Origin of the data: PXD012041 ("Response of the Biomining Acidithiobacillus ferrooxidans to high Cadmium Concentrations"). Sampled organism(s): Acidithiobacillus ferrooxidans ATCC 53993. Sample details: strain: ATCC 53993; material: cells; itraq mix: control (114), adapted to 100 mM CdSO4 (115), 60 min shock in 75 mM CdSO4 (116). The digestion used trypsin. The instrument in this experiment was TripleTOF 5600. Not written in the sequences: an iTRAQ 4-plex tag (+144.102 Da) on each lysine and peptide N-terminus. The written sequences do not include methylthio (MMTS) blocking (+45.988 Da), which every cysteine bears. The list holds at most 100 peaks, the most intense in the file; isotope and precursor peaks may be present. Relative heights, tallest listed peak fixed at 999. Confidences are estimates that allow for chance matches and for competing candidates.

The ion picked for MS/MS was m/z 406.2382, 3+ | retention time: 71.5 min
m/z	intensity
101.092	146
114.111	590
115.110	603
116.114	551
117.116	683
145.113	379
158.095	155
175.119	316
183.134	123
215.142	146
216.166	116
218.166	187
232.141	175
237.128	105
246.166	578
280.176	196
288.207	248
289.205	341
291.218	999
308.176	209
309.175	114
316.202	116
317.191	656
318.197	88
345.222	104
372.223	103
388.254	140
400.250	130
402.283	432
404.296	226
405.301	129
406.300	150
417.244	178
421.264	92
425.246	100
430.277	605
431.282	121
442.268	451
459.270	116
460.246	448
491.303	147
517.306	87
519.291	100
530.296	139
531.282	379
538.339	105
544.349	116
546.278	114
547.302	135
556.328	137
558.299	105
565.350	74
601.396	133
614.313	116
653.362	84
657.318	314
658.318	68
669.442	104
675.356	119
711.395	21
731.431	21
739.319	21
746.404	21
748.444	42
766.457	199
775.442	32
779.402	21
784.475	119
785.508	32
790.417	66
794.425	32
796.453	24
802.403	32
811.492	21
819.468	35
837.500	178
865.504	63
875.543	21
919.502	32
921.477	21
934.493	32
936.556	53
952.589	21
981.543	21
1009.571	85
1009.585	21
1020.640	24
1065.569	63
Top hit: TALLQEEIR
ID confidence: secure
Alternatives: none close
Calculated monoisotopic mass: 1215.6945 Da; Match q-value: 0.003; Protein match: Isoleucine--tRNA ligase (ileS, A0A2W1K678); Protein positions: 695-703; Observed mass: 1215.693 Da; Order not shown by the fragments: T1-A2, L4-Q5
Annotated peaks: y1 175.119, y2 288.207, y3 417.244, y4 546.278, b2 317.191, b3 430.277, y1-NH3 158.095, y5-NH3 657.318, a1 218.166, a3 402.283, reporter 114.111, reporter 115.110, reporter 116.114, reporter 117.116, b2 isotope 318.197, b3 isotope 431.282, y5-NH3 isotope 658.318